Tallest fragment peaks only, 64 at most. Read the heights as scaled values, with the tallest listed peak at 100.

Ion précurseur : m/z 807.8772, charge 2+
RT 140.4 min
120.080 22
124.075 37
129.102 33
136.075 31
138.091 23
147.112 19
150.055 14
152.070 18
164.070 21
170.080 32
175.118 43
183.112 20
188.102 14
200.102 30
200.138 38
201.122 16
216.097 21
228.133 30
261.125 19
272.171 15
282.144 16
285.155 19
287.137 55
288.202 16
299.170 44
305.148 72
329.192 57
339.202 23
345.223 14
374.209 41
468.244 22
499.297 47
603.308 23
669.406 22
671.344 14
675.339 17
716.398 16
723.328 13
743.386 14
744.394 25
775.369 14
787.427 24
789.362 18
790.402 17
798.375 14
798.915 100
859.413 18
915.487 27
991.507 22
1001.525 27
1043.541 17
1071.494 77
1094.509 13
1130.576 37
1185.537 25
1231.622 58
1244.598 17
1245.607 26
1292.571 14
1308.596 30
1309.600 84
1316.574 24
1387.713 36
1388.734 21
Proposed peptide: QAVMNPDN(deam)TFYSVK
P(correct): 98%
Modifications: deamidation on N8; Elemental formula: C71H107N17O24S; Monoisotopic mass: 1613.7396 Da; Error: +0.2 ppm; Bonds covered: 7 of 13; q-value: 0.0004; Stretches of unproven order: Q1-A2, P6-D7, T9-V13
Fragment assignments:
120.080 22 "imm. F"
124.075 37 "?"
129.102 33 "y1-H2O+"
136.075 31 "imm. Y"
138.091 23 "?"
147.112 19 "y1+"
150.055 14 "?"
152.070 18 "?"
164.070 21 "?"
170.080 32 "?"
175.118 43 "?"
183.112 20 "?"
188.102 14 "?"
200.102 30 "b2+"
200.138 38 "?"
201.122 16 "?"
216.097 21 "?"
228.133 30 "?"
261.125 19 "?"
272.171 15 "?"
282.144 16 "b3-NH3+"
285.155 19 "?"
287.137 55 "?"
288.202 16 "?"
299.170 44 "b3+"
305.148 72 "?"
329.192 57 "?"
339.202 23 "?"
345.223 14 "?"
374.209 41 "?"
468.244 22 "?"
499.297 47 "?"
603.308 23 "?"
669.406 22 "?"
671.344 14 "?"
675.339 17 "?"
716.398 16 "?"
723.328 13 "?"
743.386 14 "?"
744.394 25 "y6+"
775.369 14 "?"
787.427 24 "?"
789.362 18 "?"
790.402 17 "?"
798.375 14 "?"
798.915 100 "?"
859.413 18 "y7+"
915.487 27 "?"
991.507 22 "?"
1001.525 27 "?"
1043.541 17 "?"
1071.494 77 "y9+"
1094.509 13 "?"
1130.576 37 "?"
1185.537 25 "y10+"
1231.622 58 "?"
1244.598 17 "?"
1245.607 26 "?"
1292.571 14 "?"
1308.596 30 "?"
1309.600 84 "?"
1316.574 24 "y11+"
1387.713 36 "?"
1388.734 21 "?"

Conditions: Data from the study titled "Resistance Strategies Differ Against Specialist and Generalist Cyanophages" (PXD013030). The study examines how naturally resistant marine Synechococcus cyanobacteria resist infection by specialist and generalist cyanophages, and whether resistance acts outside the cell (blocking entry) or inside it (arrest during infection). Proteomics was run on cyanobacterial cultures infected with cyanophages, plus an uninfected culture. Experimental condition: organism: Synechococcus; treatment: cyanophage infection. Digestion protease: trypsin. Measured on Q Exactive (HCD).